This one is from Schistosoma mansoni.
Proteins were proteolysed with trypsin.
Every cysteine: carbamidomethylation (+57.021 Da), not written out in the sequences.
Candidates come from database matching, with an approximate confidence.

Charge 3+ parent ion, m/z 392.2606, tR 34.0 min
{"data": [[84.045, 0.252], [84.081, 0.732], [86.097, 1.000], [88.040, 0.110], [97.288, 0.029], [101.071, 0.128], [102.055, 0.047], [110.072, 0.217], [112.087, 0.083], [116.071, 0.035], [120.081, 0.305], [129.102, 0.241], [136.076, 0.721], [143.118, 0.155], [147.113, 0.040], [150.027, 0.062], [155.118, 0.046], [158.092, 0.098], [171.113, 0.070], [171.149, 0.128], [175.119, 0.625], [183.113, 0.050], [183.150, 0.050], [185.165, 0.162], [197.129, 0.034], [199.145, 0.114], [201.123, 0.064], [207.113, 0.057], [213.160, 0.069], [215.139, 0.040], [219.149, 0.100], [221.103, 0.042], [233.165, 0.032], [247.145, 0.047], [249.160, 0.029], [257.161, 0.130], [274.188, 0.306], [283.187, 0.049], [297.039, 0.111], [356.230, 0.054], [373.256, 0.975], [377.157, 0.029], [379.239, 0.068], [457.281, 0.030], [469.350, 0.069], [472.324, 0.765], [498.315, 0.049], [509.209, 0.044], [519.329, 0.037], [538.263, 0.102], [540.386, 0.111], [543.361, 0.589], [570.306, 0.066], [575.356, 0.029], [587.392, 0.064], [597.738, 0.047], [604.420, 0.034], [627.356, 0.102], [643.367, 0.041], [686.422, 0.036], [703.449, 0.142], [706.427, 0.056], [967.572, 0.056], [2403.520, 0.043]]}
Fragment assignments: y1 = 175.119 | y2 = 274.188 | y3 = 373.256 | y4 = 472.324 | y5 = 543.361 | y6 = 706.427 | b2^2 = 129.102 | b4 = 469.350 | b6 = 703.449 | y1-NH3 = 158.092 | y2-NH3 = 257.161 | y3-NH3 = 356.230 | b6-NH3 = 686.422 | internal AV-CO = 143.118 | internal AV = 171.113 | internal VV-CO = 171.149 | internal VL-CO = 185.165 | internal VV = 199.145 | internal VL = 213.160 | imm K-NH3 = 84.081 | imm L/I = 86.097 | imm R-NH3 = 112.087 | imm Y = 136.076
Best candidate: KKVLYAVVVR
P(correct): 99%
PTMs: none | Chemical formula: C56H99N15O12 | Theoretical neutral mass: 1173.7598 Da | Bond coverage: 7 of 9 | From protein: Large ribosomal subunit protein uL14 (G4V5P5) | Location: 74-83 | Taxon: Schistosoma mansoni | Neutral mass: 1173.760 Da | Residues the ladder does not order: V3-L4